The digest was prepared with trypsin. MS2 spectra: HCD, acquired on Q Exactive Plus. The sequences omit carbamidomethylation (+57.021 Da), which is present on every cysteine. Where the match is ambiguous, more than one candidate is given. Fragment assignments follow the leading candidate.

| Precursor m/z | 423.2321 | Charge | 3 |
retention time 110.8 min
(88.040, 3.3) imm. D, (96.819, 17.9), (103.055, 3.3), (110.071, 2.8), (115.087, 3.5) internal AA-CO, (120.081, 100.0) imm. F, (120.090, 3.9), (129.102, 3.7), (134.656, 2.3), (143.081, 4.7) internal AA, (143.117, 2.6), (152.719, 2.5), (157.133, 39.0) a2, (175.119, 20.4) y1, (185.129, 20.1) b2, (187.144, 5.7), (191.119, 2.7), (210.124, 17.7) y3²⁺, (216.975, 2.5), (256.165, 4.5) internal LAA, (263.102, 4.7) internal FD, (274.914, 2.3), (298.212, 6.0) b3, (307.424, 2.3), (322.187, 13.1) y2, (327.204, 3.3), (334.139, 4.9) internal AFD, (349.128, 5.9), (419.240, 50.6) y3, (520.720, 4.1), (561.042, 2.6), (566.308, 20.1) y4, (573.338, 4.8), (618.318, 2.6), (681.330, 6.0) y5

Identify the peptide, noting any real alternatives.
  ALLAAFDFPFR | 0.99

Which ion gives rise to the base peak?
The signal at m/z 120.081 corresponds to imm. F, namely the immonium ion of phenylalanine.